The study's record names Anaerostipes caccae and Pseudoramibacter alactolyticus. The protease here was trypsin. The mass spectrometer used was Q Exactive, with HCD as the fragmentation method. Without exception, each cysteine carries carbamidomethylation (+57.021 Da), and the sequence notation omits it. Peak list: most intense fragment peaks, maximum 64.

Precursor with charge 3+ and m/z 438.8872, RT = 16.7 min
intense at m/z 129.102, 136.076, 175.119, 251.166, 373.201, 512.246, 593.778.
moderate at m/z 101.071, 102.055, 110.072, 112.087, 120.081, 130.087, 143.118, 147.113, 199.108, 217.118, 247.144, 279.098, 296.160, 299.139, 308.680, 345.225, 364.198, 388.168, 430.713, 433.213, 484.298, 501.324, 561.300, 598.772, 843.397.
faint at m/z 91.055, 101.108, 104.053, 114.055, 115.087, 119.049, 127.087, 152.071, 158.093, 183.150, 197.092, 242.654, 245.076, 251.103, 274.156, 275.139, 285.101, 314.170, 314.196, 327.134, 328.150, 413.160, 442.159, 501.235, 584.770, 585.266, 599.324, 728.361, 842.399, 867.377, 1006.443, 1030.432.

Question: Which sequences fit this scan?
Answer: KYYDEDGIRR (high)

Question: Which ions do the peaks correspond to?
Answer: 175.119 -> y(1) +R; 501.324 -> y(4) +GIR; 251.166 -> y(4) 2+; 308.680 -> y(5) 2+ +D; 373.201 -> y(6) 2+ +E; 430.713 -> y(7) 2+ +D; 512.246 -> y(8) 2+ +Y; 593.778 -> y(9) 2+ +Y; 158.093 -> y(1)-NH3; 314.196 -> y(2)-NH3; 484.298 -> y(4)-NH3; 242.654 -> y(4)-NH3 2+; 599.324 -> y(5)-NH3; 364.198 -> y(6)-H2O 2+; 843.397 -> y(7)-NH3; 584.770 -> y(9)-H2O 2+; 585.266 -> y(9)-NH3 2+; 274.156 -> b(2)-H2O; 275.139 -> b(2)-NH3; 101.108 -> a(1); 433.213 -> parent-NH3 3+; 245.076 -> int(DE); 251.103 -> int(YD-CO); 279.098 -> int(YD); 299.139 -> int(YY-CO); 327.134 -> int(YY); 442.159 -> int(YYD); 102.055 -> imm. E; 112.087 -> imm. R-NH3; 136.076 -> imm. Y

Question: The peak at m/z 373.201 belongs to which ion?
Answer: Peak at m/z 373.201, assigned y(6) 2+: the last 6 residues (EDGIRR), charge 2+.